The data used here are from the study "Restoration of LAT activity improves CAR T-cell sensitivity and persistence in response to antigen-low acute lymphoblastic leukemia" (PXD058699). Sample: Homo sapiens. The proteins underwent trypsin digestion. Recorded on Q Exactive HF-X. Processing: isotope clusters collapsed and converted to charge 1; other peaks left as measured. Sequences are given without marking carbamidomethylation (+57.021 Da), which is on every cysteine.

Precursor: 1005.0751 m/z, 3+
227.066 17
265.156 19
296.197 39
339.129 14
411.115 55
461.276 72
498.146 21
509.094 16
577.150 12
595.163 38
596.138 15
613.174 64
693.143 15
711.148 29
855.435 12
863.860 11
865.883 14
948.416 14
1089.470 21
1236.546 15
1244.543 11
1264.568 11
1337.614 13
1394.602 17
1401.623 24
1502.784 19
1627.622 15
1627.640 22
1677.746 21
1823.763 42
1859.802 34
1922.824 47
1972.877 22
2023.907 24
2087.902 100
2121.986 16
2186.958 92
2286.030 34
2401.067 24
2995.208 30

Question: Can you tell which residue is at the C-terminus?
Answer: The residue is phenylalanine (F).

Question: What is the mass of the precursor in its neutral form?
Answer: The neutral mass is 3012.203 Da, from (m/z − 1.00728) × 3.

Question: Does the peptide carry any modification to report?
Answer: Yes, it carries phosphorylation on S3 and oxidation on M18.

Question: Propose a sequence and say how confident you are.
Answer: {"QDS(ph)DSDVVDIEEAEHDFM(ox)GEAHPVVF": "90%", "QDSDS(ph)DVVDIEEAEHDFM(ox)GEAHPVVF": "10%"}
The site of the modification is ambiguous.

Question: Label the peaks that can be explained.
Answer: 227.066 -> b2-NH3, 265.156 -> y2, 296.197 -> internal PVV, 461.276 -> y4, 509.094 -> b4-NH3, 711.148 -> b6-NH3, 855.435 -> y8, 865.883 -> y15 2+, 1244.543 -> y22 2+, 1264.568 -> y11, 1401.623 -> y12, 1859.802 -> y16, 1972.877 -> y17, 2023.907 -> y18-CH4SO, 2087.902 -> y18, 2186.958 -> y19, 2286.030 -> y20, 2401.067 -> y21